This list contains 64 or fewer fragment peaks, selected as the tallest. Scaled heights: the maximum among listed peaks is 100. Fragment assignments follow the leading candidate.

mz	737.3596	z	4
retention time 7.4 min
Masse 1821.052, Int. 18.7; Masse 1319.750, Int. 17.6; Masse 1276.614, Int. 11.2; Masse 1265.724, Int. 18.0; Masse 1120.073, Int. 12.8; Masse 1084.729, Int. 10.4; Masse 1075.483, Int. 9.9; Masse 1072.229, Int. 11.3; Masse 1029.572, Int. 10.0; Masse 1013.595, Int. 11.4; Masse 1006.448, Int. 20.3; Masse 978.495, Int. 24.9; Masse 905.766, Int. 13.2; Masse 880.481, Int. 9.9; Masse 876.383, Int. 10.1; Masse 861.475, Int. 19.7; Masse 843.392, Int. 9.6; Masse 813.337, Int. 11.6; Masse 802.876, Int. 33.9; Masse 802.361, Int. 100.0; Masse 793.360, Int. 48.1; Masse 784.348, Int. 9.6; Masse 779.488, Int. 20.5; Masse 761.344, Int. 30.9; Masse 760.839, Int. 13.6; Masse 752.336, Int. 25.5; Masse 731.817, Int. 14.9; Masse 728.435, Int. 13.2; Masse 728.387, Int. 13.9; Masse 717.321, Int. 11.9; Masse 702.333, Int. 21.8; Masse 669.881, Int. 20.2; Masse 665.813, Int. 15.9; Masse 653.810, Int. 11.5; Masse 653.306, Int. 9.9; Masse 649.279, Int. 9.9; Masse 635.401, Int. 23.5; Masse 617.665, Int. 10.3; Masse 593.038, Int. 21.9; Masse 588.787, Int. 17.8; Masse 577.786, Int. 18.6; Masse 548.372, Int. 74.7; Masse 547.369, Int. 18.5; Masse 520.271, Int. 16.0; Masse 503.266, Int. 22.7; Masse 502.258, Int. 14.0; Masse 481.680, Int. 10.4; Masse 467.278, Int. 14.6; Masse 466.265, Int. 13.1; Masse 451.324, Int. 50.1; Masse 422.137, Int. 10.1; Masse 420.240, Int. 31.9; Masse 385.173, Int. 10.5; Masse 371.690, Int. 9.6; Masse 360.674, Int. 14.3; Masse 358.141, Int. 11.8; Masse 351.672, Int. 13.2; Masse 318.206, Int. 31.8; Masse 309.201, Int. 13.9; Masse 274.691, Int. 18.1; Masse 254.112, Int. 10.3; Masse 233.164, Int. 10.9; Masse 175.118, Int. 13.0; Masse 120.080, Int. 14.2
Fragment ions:
m/z 120.080: F immonium
m/z 274.691: y2++
m/z 309.201: y3-H2O++
m/z 318.206: y3++
m/z 420.240: b1
m/z 451.324: y1
m/z 502.258: b6++
m/z 548.372: y2
m/z 635.401: y3
m/z 717.321: b10++
m/z 760.839: b11++
m/z 802.361: b12-H2O++
Best match: [TMTpro]-DHFGLEGDEESTM[Oxidation]LEDSVSPK[TMTpro] 0.90
Chemical formula: C113[13C]14H198N26[15N]4O47S
Share of listed intensity explained: 33%
Bond coverage: 7 of 20
Species: Homo sapiens
Measured neutral mass: 2945.409 Da
Residues whose order the peaks leave open: H2-E6, G7-E10, T12-V18

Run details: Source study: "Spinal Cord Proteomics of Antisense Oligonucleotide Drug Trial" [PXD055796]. organism=Homo sapiens. Sample conditions: run type: fraction series; material: spinal cord tissue; extract: high-pH reversed-phase peptide fraction; fraction: 43. Digestion: trypsin. Fragmentation was carried out by HCD, with Orbitrap Astral as the instrument.